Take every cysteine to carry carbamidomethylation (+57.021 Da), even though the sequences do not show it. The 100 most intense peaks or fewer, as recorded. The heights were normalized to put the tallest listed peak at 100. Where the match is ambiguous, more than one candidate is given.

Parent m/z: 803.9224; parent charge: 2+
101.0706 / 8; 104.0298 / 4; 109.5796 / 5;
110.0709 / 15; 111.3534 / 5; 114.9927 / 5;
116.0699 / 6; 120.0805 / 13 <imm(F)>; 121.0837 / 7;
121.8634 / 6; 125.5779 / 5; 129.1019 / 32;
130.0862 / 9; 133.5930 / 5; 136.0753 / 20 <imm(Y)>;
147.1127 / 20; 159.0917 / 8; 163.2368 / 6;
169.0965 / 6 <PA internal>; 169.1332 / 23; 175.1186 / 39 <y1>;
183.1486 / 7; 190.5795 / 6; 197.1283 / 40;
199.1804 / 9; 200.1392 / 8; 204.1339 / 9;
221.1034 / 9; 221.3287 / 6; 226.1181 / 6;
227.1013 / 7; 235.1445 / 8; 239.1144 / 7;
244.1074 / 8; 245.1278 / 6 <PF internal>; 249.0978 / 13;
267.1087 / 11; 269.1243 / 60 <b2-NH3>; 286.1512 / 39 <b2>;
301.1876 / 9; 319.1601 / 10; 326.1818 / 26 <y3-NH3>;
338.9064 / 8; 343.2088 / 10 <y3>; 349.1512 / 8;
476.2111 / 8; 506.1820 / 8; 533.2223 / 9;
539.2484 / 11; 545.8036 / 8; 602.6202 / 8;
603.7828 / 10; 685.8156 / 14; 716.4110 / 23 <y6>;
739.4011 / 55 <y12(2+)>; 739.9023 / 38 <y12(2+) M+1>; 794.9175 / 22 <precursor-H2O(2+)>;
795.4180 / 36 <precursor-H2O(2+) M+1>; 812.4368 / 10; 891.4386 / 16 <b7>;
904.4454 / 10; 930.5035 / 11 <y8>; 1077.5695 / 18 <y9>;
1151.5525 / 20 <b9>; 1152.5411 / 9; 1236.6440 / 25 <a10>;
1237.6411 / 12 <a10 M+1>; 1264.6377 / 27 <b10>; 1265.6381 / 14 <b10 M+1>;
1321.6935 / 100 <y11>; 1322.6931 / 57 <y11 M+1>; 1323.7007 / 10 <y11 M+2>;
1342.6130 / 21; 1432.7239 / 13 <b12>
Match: ERPFFAE(+14.02)PYIPAR (0.90)
Modifications: methylation on E7
Calculated monoisotopic mass: 1605.8304 Da
Precursor error: -0.1 ppm
Matched intensity: 60%
Bond coverage: 8 of 12
Residues whose order the peaks leave open: P3-F4, A6-E7, P8-Y9, P11-A12

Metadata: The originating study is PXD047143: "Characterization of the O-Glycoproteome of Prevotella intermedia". Derived from Prevotella intermedia ATCC 25611 = DSM 20706. For digestion, trypsin was used. The experiment used Orbitrap Fusion Lumos as its mass spectrometer.